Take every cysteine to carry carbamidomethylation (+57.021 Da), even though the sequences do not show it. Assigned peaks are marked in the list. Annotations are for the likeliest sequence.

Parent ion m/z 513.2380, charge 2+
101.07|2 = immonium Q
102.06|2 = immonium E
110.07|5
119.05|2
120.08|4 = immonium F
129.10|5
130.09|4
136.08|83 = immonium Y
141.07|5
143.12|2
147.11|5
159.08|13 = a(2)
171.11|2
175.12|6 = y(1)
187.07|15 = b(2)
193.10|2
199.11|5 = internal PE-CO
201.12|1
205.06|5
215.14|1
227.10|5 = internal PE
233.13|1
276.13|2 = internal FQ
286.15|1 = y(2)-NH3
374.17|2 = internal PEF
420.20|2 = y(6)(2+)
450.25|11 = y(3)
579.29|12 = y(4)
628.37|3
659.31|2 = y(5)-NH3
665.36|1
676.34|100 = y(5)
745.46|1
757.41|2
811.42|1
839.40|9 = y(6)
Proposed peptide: GEYPEFQR
Est. probability: 99%
Alternative assignments: none
Modified residues: none; Chemical formula: C46H64N12O15; Error: +0.0 ppm; Intensity explained: 85%; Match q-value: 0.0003; From protein: Gamma-crystallin N-B (crygnb, Q6DGY7); Protein positions: 67-74; Organism: Danio rerio; Precursor neutral mass: 1024.461 Da; Order not fixed by the main ion series: G1-E2, F6-Q7

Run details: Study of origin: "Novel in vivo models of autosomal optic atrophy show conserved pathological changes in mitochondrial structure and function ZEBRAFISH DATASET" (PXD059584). Organism(s): Danio rerio. Sample conditions: material: larval heads. Proteins were proteolysed with trypsin. The mass spectrometer used for acquisition was Q Exactive. Where isotope peaks gave a fragment's charge, it was converted to its singly charged m/z.